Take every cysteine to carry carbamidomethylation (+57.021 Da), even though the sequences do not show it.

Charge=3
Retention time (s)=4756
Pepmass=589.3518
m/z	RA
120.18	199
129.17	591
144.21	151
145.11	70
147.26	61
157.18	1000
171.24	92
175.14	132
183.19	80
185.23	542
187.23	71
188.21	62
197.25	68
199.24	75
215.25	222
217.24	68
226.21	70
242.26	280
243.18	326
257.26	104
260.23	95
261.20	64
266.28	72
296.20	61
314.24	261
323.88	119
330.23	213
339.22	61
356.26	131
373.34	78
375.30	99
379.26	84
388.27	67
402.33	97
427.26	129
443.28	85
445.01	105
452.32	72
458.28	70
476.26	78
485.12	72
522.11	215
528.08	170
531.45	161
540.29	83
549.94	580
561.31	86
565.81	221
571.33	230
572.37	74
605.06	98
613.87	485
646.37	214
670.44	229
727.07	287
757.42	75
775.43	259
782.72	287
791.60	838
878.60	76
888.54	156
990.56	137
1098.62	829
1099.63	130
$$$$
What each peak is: a_2 or y_1-H2O 157.18, y_13^2 791.60, y_9 1098.62, y_9^2 549.94, b_2 185.23, y_10^2 613.87, y_13-H2O^2 782.72, y_12^2 727.07, b_3 314.24, y_6 775.43, y_11^2 670.44, y_14^3 565.81, y_5 646.37, y_13^3 528.08, y_4 531.45, y_7 888.54, y_1 175.14, y_9 isotope 1099.63, b_4 427.26, y_5^2 323.88, y_7^2 445.01, y_2-NH3 257.26, y_10-H2O^2 605.06, y_3 402.33, b_10^2 561.31, b_5 540.29, b_8 878.60, y_6-H2O 757.42, y_12^3 485.12, y_4^2 266.28, y_6^2 388.27, b_3-H2O 296.20
Best candidate: ALELLKPLLEDEKVR
Confidence: 99%
Modifications: none
Molecular formula: C80H140N20O24
Precursor error: -0.8 ppm
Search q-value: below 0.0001

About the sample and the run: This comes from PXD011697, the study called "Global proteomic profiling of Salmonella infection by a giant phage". The sample: organism: Salmonella enterica serovar Typhimurium; material: cells; medium: M9CA medium with glucose. The protease used was trypsin. The measurements were made on Orbitrap Fusion Lumos. The fragment scans are low resolution (about ±0.5 m/z).